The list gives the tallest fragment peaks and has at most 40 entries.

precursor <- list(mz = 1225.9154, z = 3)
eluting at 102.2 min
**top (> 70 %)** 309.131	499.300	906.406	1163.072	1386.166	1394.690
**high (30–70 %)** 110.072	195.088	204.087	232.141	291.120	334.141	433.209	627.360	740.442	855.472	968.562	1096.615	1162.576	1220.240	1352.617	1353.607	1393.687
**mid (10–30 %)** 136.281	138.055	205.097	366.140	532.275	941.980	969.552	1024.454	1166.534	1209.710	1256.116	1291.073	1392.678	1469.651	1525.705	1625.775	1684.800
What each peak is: 110.07 (imm(H)), 195.09 (b2), 232.14 (y2), 291.12 (b3-H2O), 309.13 (b3), 499.30 (y5), 627.36 (y6), 740.44 (y7), 855.47 (y8), 906.41 (b9), 968.56 (y9), 1096.62 (y10), 1162.58 (y20 2+), 1163.07 (y20 2+ isotope), 1166.53 (b11), 1209.71 (y11), 1220.24 (precursor-NH3 3+), 1352.62 (b12)
Call: HGNPNSEGLPYWPVMDHDEQYLQLDIQPAVGR
Chance of being right: 90%
Formula: C163H239N45O51S
Calculated mass: 3674.7212 Da
Precursor mass error: +0.9 ppm
Matched intensity: 55%
Cleavages seen: 13 of 31
Protein match: Acylcarnitine hydrolase (Ces2c, Q91WG0)
Organism: Mus musculus
Precursor neutral mass: 3674.724 Da
Residues whose order the peaks leave open: H1-G2, P4-L9, P10-Y11, P13-Y21, P28-V30, G31-R32

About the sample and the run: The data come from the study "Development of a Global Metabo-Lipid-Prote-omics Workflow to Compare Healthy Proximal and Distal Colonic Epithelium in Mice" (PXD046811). Organism(s): Mus musculus. Recorded for this sample: genotype: wild type; health: healthy. Protease used: trypsin. MS2 spectra: HCD, acquired on Q Exactive HF-X.